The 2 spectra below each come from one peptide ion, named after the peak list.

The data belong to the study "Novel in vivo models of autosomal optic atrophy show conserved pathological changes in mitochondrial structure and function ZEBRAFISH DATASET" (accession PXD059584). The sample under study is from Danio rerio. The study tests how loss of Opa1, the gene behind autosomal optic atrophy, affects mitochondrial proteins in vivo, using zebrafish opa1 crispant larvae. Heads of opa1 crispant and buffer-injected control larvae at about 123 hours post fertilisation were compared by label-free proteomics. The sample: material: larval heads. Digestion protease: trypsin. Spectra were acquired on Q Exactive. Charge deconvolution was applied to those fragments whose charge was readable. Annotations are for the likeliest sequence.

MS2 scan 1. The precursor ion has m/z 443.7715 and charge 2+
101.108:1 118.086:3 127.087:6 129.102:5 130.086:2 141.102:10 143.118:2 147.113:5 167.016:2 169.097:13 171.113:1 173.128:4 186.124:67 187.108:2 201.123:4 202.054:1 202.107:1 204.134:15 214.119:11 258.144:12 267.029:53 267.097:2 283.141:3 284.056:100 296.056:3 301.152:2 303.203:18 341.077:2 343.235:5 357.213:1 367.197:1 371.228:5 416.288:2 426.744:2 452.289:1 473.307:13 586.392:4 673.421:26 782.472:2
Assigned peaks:
147.113: y(1)
204.134: y(2)
303.203: y(3)
416.288: y(4)
473.307: y(5)
586.392: y(6)
673.421: y(7)
214.119: b(2)
301.152: b(3)
129.102: y(1)-H2O
130.086: y(1)-NH3
187.108: y(2)-NH3
283.141: b(3)-H2O
186.124: a(2)
143.118: internal IG-CO
171.113: internal IG
173.128: internal SI-CO
201.123: internal SI
258.144: internal SIG
357.213: internal VSIG
371.228: internal SIGI
101.108: immonium K
Candidates, best first: {"NVSIGIVGK": 0.98}
Mods: none; Precursor mass error: +0.1 ppm; Backbone bonds with an ion: 7 of 8; From protein: Proteasome subunit alpha type (psma1, Q6DGX8)

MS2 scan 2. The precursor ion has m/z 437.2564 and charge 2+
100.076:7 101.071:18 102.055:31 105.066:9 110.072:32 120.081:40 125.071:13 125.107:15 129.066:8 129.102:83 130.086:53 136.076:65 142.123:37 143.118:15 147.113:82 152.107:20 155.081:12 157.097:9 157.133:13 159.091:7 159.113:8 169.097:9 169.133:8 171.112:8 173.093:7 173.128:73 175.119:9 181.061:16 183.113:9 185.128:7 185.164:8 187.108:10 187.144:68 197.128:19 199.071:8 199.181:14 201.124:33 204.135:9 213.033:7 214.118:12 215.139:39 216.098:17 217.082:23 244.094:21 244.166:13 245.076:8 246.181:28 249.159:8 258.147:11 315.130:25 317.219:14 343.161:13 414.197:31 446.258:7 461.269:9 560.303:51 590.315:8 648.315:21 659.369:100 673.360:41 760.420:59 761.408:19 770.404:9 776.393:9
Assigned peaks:
147.113: y(1)
246.181: y(2)
317.219: y(3)
446.258: y(4)
560.303: y(5)
659.369: y(6)
760.420: y(7)
215.139: b(2)
129.102: y(1)-H2O
130.086: y(1)-NH3
197.128: b(2)-H2O
187.144: a(2)
315.130: internal NEA
343.161: internal VNE
414.197: internal VNEA
102.055: immonium E
Candidates, best first: {"LTVNEAVK": 0.99}
Mods: none; Precursor mass error: +1.7 ppm; Backbone bonds with an ion: 7 of 7; From protein: Plectin isoform X1 (plecb, A0A8M9PDC8)